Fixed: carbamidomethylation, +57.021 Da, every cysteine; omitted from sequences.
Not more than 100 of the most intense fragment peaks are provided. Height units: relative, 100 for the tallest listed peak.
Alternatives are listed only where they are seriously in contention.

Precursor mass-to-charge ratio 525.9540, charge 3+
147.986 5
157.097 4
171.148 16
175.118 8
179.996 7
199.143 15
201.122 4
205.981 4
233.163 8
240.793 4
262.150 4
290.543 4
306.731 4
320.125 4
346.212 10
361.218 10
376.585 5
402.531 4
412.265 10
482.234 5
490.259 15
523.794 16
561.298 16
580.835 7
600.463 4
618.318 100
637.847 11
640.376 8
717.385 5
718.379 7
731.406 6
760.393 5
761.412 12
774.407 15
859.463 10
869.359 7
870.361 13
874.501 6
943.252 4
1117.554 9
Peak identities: 157.10 (internal GV); 171.15 (a_2); 175.12 (y_1); 199.14 (b_2); 262.15 (y_2); 346.21 (b_3); 361.22 (y_3); 490.26 (y_4); 561.30 (y_5); 618.32 (y_6); 717.39 (y_7); 731.41 (b_8); 774.41 (y_8); 859.46 (b_10); 1117.55 (y_13)
Putative peptide: VVFITGGGAGVGAEVSR, 99%
Theoretical neutral mass: 1574.8417 Da
Mass error: -0.9 ppm
Source protein: Short-chain dehydrogenase/reductase SDR (MSMEI_4090, I7FPA9)
Position in protein: 12-28
Taxon: Mycolicibacterium smegmatis
Residues whose order the peaks leave open: T5-G8
Apparently also in the isolation window: GRVVLDGQDLTALSEKELR/4 at m/z 525.54, with 412.27 (b_4); 640.38 (b_6); 761.41 (y_6); 874.50 (y_7)

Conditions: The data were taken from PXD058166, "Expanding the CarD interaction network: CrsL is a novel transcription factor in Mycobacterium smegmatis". Sample: Mycolicibacterium smegmatis. Conditions of this sample: material: cells; genotype: wild type (untagged); time: stationary phase (24 h); medium: Middlebrook 7H9 with 0.2% glycerol and 0.05% Tween 80; extract: anti-FLAG immunoprecipitation eluate. Peptides were produced with trypsin as the protease. Which instrument and fragmentation? Orbitrap Fusion Lumos and HCD.